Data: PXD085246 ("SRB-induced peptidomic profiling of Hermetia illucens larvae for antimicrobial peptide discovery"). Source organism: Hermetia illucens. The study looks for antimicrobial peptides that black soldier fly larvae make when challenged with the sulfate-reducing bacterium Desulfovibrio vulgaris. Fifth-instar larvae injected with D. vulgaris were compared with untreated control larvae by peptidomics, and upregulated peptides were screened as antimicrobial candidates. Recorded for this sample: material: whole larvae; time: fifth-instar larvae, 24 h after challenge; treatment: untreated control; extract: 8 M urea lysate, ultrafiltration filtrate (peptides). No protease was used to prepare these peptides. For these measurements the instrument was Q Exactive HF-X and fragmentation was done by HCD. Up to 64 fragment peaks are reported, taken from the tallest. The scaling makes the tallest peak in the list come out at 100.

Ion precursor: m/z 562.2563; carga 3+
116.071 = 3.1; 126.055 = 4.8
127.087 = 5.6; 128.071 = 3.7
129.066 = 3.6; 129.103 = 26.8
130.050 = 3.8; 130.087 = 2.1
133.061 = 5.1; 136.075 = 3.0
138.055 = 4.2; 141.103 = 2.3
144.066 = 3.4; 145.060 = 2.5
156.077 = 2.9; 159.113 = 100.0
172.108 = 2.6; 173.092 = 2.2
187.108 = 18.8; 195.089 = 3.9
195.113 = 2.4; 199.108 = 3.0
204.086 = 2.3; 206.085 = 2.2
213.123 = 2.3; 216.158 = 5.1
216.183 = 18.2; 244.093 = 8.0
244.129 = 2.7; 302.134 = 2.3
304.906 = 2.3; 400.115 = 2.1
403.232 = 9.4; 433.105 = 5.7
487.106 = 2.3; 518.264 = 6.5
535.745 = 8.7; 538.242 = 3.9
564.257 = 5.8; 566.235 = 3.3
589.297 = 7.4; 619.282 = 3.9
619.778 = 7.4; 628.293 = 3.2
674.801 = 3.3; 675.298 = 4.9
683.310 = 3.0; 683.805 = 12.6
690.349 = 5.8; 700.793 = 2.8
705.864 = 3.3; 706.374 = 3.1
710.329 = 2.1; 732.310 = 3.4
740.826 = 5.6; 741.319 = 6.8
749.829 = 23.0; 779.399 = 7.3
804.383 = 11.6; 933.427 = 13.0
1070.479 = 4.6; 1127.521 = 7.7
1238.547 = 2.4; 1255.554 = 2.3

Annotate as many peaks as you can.
403.232 y3 | 518.264 y4 | 589.297 y5 | 690.349 y6 | 804.383 y7 | 933.427 y8 | 1070.479 y9 | 535.745 y9²⁺ | 1127.521 y10 | 564.257 y10²⁺ | 1255.554 y11 | 628.293 y11²⁺ | 749.829 y13²⁺ | 187.108 b2 | 302.134 b3 | 1238.547 y11-NH3 | 619.282 y11-H2O²⁺ | 619.778 y11-NH3²⁺ | 683.310 y12-H2O²⁺ | 683.805 y12-NH3²⁺ | 740.826 y13-H2O²⁺ | 741.319 y13-NH3²⁺ | 159.113 a2 | 173.092 int(TA) | 195.089 int(GH) | 244.093 int(DQ)

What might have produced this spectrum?
SVDQQGHENTADREV (confidence 99%)

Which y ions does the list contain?
y3, y4, y5, y6, y7, y8, y9, y10, y11 and y13.

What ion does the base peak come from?
Assignment for m/z 159.113: a2, i.e. the first 2 residues (SV), charge 1+, minus CO.